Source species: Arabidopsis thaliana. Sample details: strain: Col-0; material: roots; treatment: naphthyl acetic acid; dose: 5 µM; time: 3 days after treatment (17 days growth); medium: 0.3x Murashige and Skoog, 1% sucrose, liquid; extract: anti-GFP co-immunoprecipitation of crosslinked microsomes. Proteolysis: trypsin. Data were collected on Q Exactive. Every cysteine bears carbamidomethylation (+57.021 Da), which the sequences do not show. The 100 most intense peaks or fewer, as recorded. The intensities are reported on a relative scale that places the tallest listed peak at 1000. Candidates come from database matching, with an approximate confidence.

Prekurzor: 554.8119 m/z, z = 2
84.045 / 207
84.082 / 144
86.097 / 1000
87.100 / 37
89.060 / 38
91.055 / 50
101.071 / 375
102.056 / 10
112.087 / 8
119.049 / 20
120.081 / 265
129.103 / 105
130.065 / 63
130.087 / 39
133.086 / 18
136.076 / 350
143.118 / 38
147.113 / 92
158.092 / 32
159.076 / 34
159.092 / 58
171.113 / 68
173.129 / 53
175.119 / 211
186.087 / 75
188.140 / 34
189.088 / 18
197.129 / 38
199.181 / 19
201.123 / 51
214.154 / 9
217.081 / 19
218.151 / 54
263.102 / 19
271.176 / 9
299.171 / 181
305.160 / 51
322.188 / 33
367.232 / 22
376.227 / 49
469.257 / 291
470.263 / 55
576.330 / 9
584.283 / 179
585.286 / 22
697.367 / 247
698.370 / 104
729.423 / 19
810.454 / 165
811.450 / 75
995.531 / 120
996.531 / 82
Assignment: LGQLLDFFR
Confidence: 0.99
Lower-ranked matches: -
Modified residues: none
Calculated mass: 1107.6077 Da
Measured neutral mass: 1107.609 Da
What each peak is: y(1) at 175.119, y(2) at 322.188, y(3) at 469.257, y(4) at 584.283, y(5) at 697.367, y(6) at 810.454, y(8) at 995.531, b(2) at 171.113, b(3) at 299.171, y(1)-NH3 at 158.092, y(2)-NH3 at 305.160, a(2) at 143.118, a(3) at 271.176, GQ internal at 186.087, DF internal at 263.102, QLLD internal at 470.263, Imm-Q-NH3 at 84.045, Imm-L/I at 86.097, Imm-Q at 101.071, Imm-R-NH3 at 112.087, Imm-F at 120.081, Imm-L/I+i at 87.100, y(4)+i at 585.286, y(5)+i at 698.370, y(8)+i at 996.531